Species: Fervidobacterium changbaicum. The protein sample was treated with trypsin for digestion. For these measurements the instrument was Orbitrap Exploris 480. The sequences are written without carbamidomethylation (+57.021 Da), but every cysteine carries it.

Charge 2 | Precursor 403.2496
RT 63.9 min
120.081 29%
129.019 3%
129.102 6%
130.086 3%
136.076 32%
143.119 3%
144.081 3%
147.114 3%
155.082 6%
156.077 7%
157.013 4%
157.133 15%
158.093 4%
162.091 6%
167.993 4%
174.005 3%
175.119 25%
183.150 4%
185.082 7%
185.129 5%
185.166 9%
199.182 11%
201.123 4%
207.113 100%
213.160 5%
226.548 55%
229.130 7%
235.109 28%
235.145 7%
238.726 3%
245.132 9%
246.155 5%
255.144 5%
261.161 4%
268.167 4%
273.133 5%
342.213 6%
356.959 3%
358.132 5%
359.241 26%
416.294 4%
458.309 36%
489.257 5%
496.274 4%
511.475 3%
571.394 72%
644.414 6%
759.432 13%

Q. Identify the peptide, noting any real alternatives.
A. {"SFLVLAR": "98%"}

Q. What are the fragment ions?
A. 120.08 immonium F | 157.13 int LA-CO | 158.09 y1-NH3+ | 175.12 y1+ | 185.13 int LA | 185.17 int LV-CO | 207.11 a2+ | 213.16 int LV | 229.13 y2-NH3+ | 235.11 b2+ | 246.16 y2+ | 261.16 int FL | 342.21 y3-NH3+ | 359.24 y3+ | 458.31 y4+ | 571.39 y5+

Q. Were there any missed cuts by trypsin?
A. No.

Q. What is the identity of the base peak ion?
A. For m/z 207.113, the assignment is a2+: the first 2 residues (SF), charge 1+, minus CO.

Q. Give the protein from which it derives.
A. PPIC-type PPIASE domain-containing protein (CBS1_04915, A0ABX5QRN3), residues 335 to 341.